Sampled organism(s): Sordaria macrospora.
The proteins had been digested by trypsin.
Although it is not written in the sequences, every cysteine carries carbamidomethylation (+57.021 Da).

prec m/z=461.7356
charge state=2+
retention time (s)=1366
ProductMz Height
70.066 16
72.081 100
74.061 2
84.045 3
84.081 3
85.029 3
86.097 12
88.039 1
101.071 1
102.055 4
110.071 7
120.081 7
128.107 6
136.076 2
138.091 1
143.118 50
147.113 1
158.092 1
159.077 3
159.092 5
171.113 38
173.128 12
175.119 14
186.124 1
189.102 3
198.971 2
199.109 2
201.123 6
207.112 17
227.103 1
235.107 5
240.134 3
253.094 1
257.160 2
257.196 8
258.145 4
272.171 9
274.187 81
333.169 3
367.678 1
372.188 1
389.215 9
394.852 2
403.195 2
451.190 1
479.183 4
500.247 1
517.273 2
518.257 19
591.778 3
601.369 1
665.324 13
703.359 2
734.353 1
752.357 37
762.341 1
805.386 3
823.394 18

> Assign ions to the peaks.
175.119	y1
274.187	y2
389.215	y3
518.257	y4
665.324	y5
333.169	y5++
752.357	y6
823.394	y7
171.113	b2
258.145	b3
158.092	y1-NH3
257.160	y2-NH3
372.188	y3-NH3
500.247	y4-H2O
734.353	y6-H2O
367.678	y6-H2O++
805.386	y7-H2O
403.195	y7-H2O++
240.134	b3-H2O
143.118	a2
159.077	int(AS)
207.112	int(SF-CO)
235.107	int(SF)
72.081	V immonium
84.045	E-H2O immonium
88.039	D immonium
102.055	E immonium
120.081	F immonium

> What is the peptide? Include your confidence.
{"VASFEDVR": 0.99}

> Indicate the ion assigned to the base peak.
The ion V immonium accounts for m/z 72.081: the immonium ion of valine.

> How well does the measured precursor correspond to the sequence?
m/z (calc) = 461.7351; error = +1.1 ppm.